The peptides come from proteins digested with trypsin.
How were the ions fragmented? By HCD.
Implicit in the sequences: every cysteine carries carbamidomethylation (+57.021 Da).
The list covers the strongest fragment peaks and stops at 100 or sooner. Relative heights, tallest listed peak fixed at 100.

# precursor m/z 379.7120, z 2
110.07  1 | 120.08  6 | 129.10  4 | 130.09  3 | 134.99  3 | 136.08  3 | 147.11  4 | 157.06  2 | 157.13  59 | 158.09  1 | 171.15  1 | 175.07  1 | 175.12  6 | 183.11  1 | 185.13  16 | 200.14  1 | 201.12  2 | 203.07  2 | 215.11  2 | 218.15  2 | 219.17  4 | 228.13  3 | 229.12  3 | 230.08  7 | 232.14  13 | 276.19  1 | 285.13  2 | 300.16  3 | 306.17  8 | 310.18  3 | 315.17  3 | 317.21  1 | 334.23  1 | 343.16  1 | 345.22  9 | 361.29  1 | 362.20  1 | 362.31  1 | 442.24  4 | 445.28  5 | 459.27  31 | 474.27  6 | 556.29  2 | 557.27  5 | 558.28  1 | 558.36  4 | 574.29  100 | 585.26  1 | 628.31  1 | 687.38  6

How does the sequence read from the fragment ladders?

Given a precursor m/z of 379.7120 and a charge of 2+, the neutral mass equals 757.409 Da.

The y series goes from the C-terminus, and its starting value is water plus a proton (19.018):
y1 175.12: +156.10 = R
y2 232.14: +57.02 = G
y3 345.22: +113.08 = L/I
y4 459.27: +114.05 = N
y5 574.29: +115.02 = D
y6 687.38: +113.09 = L/I
What is left from the last y ion to MH+: 71.04 = A

Start at 1.007 (a proton) and follow the b series from the N-terminus:
b2 185.13: +184.12 = a gap consistent with A + L/I
b3 300.16: +115.03 = D

The peptide ALDNIGR is the match, with a theoretical mass of 757.408 Da. Caveat: nothing in these steps tells L from I.

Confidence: 0.99
Explained peaks:
  175.12 y1
  232.14 y2
  345.22 y3
  459.27 y4
  574.29 y5
  687.38 y6
  185.13 b2
  300.16 b3
  158.09 y1-NH3
  215.11 y2-NH3
  442.24 y4-NH3
  556.29 y5-H2O
  557.27 y5-NH3
  157.13 a2
  200.14 NI-CO internal
  201.12 LD-CO internal
  228.13 NI internal
  229.12 LD internal
  230.08 DN internal
  343.16 LDN internal